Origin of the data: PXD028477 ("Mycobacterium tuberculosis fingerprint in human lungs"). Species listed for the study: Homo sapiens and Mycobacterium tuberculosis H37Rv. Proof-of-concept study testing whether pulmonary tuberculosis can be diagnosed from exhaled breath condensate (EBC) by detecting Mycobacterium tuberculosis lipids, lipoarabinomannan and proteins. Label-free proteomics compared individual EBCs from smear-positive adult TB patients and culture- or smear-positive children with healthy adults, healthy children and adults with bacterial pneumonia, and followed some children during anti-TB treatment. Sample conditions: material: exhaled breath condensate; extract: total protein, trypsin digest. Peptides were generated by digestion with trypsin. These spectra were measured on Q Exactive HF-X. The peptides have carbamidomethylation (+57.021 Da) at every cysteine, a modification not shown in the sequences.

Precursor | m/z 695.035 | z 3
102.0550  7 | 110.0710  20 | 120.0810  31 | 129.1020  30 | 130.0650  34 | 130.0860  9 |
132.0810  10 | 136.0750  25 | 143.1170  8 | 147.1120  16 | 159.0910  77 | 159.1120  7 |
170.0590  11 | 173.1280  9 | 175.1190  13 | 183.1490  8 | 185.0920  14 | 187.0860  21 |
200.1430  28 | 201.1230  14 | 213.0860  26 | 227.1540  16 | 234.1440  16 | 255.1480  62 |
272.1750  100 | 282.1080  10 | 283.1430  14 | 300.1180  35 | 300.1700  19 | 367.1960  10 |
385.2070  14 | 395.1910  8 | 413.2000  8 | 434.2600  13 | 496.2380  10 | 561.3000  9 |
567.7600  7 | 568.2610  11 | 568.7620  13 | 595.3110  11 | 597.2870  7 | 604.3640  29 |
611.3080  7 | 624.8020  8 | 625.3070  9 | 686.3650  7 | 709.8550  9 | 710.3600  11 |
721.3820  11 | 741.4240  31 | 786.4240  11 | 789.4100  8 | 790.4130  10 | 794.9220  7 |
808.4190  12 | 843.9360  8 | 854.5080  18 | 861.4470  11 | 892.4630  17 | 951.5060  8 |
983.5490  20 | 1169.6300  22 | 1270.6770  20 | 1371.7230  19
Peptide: WLPDSLTTWEIHGLSLSK (0.99)
Mods: none; Explained intensity: 57%; Bonds covered: 13 of 17; Order not fixed by the main ion series: W1-L2, S5-L6, G13-L14, S15-L16
Annotated peaks:
- y1, 147.1120
- y2, 234.1440
- y4, 434.2600
- y6, 604.3640
- y7, 741.4240
- y8, 854.5080
- y9, 983.5490
- y10, 1169.6300
- y11, 1270.6770
- y12, 1371.7230
- y12^2, 686.3650
- y14^2, 786.4240
- y15^2, 843.9360
- y16^2, 892.4630
- y16^3, 595.3110
- b2, 300.1700
- y1-18, 129.1020
- y1-17, 130.0860
- a2, 272.1750
- internal SL-28, 173.1280
- internal PD-28, 185.0920
- internal SL, 201.1230
- internal PD, 213.0860
- internal PDS-18, 282.1080
- internal PDS, 300.1180
- internal LPDS, 413.2000
- immonium E, 102.0550
- immonium H, 110.0710
- immonium W, 159.0910